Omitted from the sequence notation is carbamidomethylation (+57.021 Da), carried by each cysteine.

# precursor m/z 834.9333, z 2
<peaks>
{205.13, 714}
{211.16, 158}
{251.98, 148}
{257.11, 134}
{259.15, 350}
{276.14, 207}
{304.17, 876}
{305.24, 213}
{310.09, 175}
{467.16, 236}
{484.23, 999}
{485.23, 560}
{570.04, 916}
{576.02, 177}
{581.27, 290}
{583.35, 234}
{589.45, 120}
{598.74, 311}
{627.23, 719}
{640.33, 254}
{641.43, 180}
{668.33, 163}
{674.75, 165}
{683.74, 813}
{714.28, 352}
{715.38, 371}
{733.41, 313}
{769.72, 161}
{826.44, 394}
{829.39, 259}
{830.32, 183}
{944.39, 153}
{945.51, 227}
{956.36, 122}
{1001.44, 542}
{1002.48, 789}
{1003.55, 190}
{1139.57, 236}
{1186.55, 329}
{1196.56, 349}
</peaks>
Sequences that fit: {"GFVLGGHGDDMVPLVR": "99%"}
Mods: none; Calculated monoisotopic mass: 1667.8454 Da; Bond coverage: 11 of 15; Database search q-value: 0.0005; Protein: Malate dehydrogenase (mdh, P49814); Protein positions: 174-189; Taxon: Bacillus subtilis; Neutral mass: 1667.852 Da; Order not fixed by the main ion series: G1-F2, P13-R16
Fragment matches: 205.13: b2, 257.11: y2-NH3, 276.14: a3, 304.17: b3, 467.16: y4-NH3, 484.23: y4, 570.04: y10^2, 583.35: y5, 589.45: y11-H2O^2, 598.74: y11^2, 627.23: y12^2, 640.33: a7, 668.33: b7, 683.74: y13^2, 714.28: y6, 829.39: y7, 944.39: y8, 1001.44: y9

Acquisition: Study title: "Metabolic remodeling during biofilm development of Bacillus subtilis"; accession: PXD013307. The sample under study is from Bacillus subtilis subsp. subtilis NCIB 3610 = ATCC 6051 = DSM 10. Experimental condition: strain: NCIB 3610; material: pellicle biofilm cells; time: 32 h. Proteolytic enzyme: trypsin. The fragmentation method was HCD. Fragment tolerance: 0.5 m/z.